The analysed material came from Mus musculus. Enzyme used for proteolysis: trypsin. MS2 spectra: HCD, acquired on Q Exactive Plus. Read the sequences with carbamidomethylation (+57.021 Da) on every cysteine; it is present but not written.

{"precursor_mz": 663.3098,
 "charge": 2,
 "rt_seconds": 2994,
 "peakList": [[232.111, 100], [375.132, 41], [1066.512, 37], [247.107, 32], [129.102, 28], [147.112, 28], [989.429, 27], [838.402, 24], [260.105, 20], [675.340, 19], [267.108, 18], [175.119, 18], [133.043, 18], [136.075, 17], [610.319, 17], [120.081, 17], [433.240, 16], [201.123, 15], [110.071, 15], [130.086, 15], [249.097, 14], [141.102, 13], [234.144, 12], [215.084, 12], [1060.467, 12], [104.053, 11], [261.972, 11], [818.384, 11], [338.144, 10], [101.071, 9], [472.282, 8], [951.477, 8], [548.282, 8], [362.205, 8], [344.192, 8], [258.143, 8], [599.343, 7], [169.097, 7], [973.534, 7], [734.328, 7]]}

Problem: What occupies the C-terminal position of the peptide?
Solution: K (lysine).

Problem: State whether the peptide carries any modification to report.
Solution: No, there is none to report.

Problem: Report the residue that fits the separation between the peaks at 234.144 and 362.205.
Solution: The two peaks differ by 128.061; this matches glutamine (Q), residue mass 128.059.

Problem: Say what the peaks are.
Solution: y_1 at 147.112 | y_2 at 234.144 | y_3 at 362.205 | y_4 at 433.240 | y_6 at 675.340 | y_7 at 838.402 | y_9 at 1066.512 | b_2 at 260.105 | b_3 at 375.132 | y_1-H2O at 129.102 | y_1-NH3 at 130.086 | y_3-H2O at 344.192 | a_1 at 133.043 | a_2 at 232.111 | imm Q at 101.071 | imm Y at 136.075

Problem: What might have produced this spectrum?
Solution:
  CVDLYNQAQSK | 99%